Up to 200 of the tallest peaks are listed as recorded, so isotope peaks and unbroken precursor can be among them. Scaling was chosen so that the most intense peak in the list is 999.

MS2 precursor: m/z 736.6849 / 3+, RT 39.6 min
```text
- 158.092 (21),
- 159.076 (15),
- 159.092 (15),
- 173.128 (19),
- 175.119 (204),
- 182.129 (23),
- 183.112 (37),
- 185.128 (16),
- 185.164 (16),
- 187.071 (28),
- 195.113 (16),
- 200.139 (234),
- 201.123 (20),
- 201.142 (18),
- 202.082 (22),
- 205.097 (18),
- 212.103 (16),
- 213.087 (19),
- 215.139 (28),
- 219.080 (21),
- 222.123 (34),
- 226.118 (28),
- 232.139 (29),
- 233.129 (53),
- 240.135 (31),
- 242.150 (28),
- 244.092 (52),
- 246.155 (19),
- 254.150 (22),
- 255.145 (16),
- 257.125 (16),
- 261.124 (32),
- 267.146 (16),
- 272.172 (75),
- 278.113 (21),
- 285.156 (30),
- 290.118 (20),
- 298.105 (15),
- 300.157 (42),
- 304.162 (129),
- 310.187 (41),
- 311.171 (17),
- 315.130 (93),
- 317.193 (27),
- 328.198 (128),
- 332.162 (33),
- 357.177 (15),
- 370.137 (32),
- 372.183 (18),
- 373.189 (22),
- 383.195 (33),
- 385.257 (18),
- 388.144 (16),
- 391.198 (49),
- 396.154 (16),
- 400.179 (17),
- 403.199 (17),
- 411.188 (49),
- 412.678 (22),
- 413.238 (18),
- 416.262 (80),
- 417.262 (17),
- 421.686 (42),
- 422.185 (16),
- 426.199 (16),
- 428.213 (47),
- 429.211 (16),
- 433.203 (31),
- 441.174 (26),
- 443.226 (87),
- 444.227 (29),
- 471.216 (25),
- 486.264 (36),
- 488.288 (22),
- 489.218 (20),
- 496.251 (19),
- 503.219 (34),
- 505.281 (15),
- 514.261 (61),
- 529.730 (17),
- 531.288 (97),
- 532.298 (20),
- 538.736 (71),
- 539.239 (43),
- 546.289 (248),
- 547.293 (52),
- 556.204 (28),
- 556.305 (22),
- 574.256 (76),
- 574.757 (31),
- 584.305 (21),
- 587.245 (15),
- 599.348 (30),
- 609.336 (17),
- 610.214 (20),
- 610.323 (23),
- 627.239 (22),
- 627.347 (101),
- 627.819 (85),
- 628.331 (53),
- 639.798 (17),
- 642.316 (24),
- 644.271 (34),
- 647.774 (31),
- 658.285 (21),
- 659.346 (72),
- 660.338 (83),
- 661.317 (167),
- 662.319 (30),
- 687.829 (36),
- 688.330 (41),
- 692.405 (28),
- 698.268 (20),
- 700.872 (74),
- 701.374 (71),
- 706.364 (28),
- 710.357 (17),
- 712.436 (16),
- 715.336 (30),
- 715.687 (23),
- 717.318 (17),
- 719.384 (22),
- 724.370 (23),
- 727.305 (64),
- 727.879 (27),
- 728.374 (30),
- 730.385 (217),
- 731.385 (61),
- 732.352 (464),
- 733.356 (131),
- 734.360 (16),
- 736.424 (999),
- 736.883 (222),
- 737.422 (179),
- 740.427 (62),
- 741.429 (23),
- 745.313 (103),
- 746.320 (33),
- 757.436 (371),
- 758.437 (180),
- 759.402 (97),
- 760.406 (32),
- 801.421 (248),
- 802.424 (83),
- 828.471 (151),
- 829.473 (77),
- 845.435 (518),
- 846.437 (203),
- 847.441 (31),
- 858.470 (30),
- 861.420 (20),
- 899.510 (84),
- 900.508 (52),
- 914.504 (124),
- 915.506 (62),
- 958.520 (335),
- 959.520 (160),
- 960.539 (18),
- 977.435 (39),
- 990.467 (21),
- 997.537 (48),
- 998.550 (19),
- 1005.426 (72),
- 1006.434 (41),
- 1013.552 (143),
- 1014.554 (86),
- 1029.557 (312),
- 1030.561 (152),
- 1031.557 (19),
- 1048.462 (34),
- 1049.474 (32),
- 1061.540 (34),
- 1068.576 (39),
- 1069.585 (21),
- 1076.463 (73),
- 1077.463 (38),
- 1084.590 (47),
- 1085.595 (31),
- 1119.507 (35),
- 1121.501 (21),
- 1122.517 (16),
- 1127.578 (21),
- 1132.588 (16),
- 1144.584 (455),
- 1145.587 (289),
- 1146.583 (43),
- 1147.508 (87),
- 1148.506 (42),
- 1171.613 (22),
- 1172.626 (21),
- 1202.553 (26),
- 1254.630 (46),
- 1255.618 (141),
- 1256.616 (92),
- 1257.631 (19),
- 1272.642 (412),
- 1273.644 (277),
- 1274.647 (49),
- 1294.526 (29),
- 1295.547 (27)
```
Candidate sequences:
- ADRDEASPYAAM[Oxidation]LAAQDVAAR [99%]
Modified residues: oxidation on M12 | Formula: C91H146N28O34S | Calculated mass: 2207.0277 Da | Backbone bonds with an ion: 17 of 20 | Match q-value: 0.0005 | Residues the ladder does not order: A1-D2, R3-E5
Fragment matches: 801.421 = y(8); 730.385 = y(7); 175.119 = y(1); 914.504 = y(9); 745.313 = b(7); 531.288 = y(5); 315.130 = int(AQD); 1147.508 = b(11); 802.424 = y(8) iso1; 416.262 = y(4); 574.256 = b(11)++; 1076.463 = b(10); 659.346 = y(6); 1005.426 = b(9); 538.736 = b(10)++; 727.305 = b(7)-H2O; 915.506 = y(9) iso1; 514.261 = y(5)-NH3; 731.385 = y(7) iso1; 997.537 = y(10)-CH4SO; 539.239 = b(10)++ iso1; 421.686 = b(8)++; 1148.506 = b(11) iso1; 1006.434 = b(9) iso1; 977.435 = a(9); 1068.576 = y(11)-CH4SO; 1077.463 = b(10) iso1; 1119.507 = a(11); 1048.462 = a(10); 503.219 = b(9)++; 1061.540 = y(10); 746.320 = b(7) iso1; 332.162 = int(PYA); 1049.474 = a(10) iso1; 647.774 = b(12)++; 574.757 = b(11)++ iso1; 1294.526 = b(12); 242.150 = int(VAA); 187.071 = b(2); 317.193 = y(3); 441.174 = b(4)-NH3; 642.316 = y(6)-NH3; 412.678 = b(8)-H2O++; 1069.585 = y(11)-CH4SO iso1; 658.285 = b(6); 158.092 = y(1)-NH3; 290.118 = int(AAM[Oxidation]); 246.155 = y(2); 717.318 = a(7); 529.730 = b(10)-H2O++; 403.199 = int(PYAA); 417.262 = y(4) iso1; 422.185 = b(8)++ iso1; 1132.588 = y(11); 357.177 = int(DVAA); 159.076 = a(2); 587.245 = b(5)

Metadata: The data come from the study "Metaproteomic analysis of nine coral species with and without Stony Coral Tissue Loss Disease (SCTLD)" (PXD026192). The sample: organism: Meandrina meandrites; material: coral nubbin (tissue with skeleton). Proteolytic enzyme: trypsin. Instrument | Orbitrap Fusion Lumos.